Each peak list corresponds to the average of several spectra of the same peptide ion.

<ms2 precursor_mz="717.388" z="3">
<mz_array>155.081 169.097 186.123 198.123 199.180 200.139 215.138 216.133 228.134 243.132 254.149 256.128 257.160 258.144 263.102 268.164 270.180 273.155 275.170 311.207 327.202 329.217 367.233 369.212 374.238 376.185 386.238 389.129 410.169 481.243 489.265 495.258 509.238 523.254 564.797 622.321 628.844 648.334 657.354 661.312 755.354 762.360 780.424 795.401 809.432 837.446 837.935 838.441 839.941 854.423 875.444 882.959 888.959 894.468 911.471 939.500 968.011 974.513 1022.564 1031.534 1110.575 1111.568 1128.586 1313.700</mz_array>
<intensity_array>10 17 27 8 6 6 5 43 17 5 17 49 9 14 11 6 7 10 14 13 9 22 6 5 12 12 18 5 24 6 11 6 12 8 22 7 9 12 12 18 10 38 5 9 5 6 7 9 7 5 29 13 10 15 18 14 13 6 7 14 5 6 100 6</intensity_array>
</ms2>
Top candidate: SKIFD(cam)FVKPGVITGDDVQK
Chance of being right: 75%
Competing matches: SKIFDFVK(cam)PGVITGDDVQK, probability 15%; SK(cam)IFDFVKPGVITGDDVQK, probability 5%
Interpreted peaks, assuming the first:
155.081  PG internal
198.123  b2-H2O
200.139  VQ-CO internal
215.138  IT internal
216.133  b2
228.134  VQ internal
254.149  PGV internal
257.160  y2-H2O
258.144  y2-NH3
270.180  GVI internal
275.170  y2
311.207  b3-H2O
329.217  b3
367.233  PGVI internal
374.238  y3
389.129  TGDD internal
489.265  y4
564.797  y11++
628.844  y12++
648.334  b5
661.312  y6
762.360  y7
795.401  b6
837.935  y15++
838.441  y15++ M+1
875.444  y8
888.959  b16++
894.468  b7
911.471  y16++
968.011  y17++
974.513  y9
1022.564  b8
1031.534  y10
1110.575  y11-H2O
1111.568  y11-NH3
1128.586  y11

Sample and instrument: Organism(s): Escherichia coli. Fragmentation used: HCD.